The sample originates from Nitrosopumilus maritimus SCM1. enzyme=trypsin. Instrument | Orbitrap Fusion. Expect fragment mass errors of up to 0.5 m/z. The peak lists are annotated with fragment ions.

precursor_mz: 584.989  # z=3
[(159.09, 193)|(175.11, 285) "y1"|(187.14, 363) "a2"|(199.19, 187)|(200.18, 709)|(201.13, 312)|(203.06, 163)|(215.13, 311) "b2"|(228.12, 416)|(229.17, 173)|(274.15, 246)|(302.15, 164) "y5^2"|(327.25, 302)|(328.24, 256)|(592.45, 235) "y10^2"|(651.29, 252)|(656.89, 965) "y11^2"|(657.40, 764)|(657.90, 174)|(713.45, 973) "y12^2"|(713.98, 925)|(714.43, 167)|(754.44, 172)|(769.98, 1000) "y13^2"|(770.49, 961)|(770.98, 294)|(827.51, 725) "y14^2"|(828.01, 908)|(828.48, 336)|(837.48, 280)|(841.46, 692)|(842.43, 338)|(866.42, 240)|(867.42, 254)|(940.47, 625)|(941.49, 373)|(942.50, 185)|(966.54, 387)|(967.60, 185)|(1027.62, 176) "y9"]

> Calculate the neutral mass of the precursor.
Subtract 1.00728 from the m/z and multiply the result by 3: 1751.945 Da.

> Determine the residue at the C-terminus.
Residue: arginine (R).

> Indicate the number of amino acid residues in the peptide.
Its length is 15 residues.

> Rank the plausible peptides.
VDLIERPPTEEVVTR
Match confidence: 0.99